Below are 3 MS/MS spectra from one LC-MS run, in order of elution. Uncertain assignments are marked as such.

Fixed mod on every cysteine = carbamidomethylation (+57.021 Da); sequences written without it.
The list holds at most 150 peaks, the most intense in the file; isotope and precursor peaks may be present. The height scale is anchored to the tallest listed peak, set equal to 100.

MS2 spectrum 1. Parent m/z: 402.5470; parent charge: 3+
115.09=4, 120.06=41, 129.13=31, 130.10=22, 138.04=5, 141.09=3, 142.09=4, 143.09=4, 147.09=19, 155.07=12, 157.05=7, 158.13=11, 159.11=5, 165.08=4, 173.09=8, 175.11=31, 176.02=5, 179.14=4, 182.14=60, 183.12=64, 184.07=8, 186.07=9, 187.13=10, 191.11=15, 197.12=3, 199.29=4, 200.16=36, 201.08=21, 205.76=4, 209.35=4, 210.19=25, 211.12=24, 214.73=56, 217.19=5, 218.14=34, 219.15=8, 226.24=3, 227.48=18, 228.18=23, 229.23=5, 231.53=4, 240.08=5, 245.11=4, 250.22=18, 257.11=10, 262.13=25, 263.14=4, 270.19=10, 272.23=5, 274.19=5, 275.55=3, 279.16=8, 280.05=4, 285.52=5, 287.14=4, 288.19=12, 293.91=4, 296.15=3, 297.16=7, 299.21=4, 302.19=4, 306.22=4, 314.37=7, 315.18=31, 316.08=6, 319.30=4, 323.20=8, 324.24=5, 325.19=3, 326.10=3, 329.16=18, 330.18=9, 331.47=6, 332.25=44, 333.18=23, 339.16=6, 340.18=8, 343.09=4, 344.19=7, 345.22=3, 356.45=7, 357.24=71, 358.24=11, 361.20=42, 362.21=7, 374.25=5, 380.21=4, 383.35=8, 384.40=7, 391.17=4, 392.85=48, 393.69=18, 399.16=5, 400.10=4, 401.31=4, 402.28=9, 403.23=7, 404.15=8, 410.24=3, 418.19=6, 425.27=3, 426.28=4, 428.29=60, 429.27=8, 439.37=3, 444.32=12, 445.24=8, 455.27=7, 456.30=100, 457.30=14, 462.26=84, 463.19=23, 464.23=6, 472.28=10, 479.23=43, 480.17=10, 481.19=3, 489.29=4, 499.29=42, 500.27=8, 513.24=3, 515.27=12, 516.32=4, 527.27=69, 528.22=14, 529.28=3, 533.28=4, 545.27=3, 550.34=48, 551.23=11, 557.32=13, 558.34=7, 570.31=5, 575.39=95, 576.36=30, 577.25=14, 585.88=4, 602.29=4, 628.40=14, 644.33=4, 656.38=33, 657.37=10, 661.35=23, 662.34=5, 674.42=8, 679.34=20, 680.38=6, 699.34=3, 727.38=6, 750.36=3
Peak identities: immonium F 120.06, y1-H2O 129.13, y1 147.09, a2 or y2-H2O 200.16, b2-H2O 210.19, y2 218.14, b2 228.18, b6 2+ or a3 329.16, y3 332.25, y6 2+ or b3-NH3 340.18, b3 357.24, b3 M+1 358.24, b4 456.30, b4 M+1 457.30, y4 479.23, y4 M+1 480.17, b5 527.27, b5 M+1 528.22, y5 550.34, y5 M+1 551.23, b6 656.38, b6 M+1 657.37, y6 679.34, y6 M+1 680.38, b7 727.38, y7 750.36
Peptide matches:
#1 AREVAEAFNAK [near certain, 99%]
Protein: Glutamyl-tRNA(Gln) amidotransferase subunit A (gatA, A0ABU5LRS6); Residues the ladder does not order: A1-R2

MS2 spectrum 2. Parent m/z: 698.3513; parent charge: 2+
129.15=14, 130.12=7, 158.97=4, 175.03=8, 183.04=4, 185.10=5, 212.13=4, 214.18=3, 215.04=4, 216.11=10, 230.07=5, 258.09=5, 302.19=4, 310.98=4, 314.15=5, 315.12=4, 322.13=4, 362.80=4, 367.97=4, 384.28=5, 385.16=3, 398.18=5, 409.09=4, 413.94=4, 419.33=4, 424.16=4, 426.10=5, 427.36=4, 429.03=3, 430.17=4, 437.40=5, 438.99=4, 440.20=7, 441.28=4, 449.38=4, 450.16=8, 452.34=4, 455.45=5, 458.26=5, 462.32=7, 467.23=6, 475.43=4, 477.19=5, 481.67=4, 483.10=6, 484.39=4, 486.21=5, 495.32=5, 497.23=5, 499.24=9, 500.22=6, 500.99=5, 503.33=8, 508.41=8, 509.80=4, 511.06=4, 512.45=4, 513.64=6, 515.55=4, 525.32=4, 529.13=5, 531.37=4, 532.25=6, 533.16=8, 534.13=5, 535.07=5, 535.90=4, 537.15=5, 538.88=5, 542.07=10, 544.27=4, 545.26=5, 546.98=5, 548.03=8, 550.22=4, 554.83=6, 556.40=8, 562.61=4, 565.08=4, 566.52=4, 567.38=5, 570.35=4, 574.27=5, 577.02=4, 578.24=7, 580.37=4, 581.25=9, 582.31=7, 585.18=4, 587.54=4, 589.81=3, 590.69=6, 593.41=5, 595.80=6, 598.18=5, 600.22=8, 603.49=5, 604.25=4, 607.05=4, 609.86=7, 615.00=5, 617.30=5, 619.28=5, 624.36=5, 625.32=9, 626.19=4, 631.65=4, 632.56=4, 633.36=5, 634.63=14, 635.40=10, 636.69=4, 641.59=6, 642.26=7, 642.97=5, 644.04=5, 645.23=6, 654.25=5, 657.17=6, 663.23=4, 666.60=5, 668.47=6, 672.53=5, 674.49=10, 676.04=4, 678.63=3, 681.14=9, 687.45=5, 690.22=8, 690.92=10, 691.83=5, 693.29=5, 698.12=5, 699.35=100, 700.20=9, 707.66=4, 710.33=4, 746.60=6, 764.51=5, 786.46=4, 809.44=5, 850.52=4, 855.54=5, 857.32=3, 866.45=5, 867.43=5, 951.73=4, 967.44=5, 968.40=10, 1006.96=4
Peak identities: no assignments
Peptide matches: no reliable match

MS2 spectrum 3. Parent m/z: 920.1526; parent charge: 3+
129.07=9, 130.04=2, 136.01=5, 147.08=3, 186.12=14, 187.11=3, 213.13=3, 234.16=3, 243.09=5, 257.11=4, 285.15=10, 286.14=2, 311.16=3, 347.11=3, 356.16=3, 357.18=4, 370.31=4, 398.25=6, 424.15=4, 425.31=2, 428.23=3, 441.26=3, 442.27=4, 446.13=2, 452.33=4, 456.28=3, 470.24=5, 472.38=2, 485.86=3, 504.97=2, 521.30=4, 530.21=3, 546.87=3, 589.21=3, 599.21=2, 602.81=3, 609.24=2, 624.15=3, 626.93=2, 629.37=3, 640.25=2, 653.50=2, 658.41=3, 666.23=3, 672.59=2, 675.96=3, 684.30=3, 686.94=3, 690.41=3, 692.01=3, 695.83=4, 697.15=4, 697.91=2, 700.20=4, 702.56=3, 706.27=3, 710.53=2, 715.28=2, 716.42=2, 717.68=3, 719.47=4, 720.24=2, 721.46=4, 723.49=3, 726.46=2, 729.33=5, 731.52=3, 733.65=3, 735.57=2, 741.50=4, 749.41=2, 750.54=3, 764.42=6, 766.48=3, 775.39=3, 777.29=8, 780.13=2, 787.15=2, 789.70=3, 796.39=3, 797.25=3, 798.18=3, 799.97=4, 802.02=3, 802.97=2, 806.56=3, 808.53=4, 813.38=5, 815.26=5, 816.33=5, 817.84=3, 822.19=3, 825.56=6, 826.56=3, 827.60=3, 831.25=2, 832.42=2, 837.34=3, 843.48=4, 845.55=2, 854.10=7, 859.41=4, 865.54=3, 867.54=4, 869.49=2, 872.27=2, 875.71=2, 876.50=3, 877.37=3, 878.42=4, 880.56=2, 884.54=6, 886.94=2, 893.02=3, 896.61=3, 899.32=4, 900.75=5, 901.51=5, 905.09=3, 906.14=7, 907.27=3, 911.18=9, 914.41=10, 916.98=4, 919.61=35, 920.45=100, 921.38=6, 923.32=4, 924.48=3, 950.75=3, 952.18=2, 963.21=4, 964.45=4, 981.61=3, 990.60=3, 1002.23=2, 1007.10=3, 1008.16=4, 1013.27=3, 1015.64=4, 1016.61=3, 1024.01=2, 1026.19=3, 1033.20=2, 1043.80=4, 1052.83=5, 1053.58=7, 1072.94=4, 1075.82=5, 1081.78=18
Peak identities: no assignments
Peptide matches: no peptide assigned

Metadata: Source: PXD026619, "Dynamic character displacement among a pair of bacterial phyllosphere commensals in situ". Species in the dataset: Rhizobium sp. Leaf68 and Sphingomonas sp. Leaf257. The protease here was trypsin. Spectra were acquired by HCD fragmentation; the instrument was Orbitrap Fusion. Fragment tolerance: 0.5 m/z.